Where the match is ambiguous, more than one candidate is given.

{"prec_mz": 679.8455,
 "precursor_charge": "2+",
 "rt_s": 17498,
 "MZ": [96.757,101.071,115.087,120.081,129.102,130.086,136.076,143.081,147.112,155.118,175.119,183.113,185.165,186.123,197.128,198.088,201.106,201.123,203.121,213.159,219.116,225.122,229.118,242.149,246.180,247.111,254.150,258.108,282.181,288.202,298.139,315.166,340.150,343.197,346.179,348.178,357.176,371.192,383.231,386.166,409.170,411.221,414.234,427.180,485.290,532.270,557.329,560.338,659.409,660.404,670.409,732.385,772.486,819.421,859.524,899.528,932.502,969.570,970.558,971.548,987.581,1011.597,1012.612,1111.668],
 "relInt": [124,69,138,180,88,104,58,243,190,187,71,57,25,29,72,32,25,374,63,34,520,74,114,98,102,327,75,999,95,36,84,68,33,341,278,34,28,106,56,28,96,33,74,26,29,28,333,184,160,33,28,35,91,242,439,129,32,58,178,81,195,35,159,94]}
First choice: [-17.0265]-QIDSISSLDEIR [90%]
Modified residues: cyclisation to pyroglutamate on the N-terminus; Precursor error: +2.9 ppm; Explained intensity: 10%; Cleavages seen: 8 of 11; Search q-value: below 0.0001; Stretches of unproven order: Q1-I2, S7-L8, D9-E10
Ions assigned: y_1 +R 175.12; y_2 +I 288.20; y_4 +DE 532.27; y_6 +SL 732.39; y_7 +S 819.42; y_8 +I 932.50; b_2 +[-17.0265]-QI 225.12; b_3 +D 340.15; b_4 +S 427.18; b_4-18 409.17; a_2 197.13; immonium Q 101.07
Looks chimeric with: AADIQSLVSNLVK [z=2] - b_2 143.08; y_1 147.11; y_2 246.18; b_3 258.11; b_4 371.19; y_5 560.34; y_6 659.41; y_7 772.49; y_8 859.52; y_9 987.58

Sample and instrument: This sample is of Trichoplax sp. H2 origin. Sample conditions: material: whole animals. Digest: trypsin. Spectra were acquired by HCD fragmentation; the instrument was Q Exactive.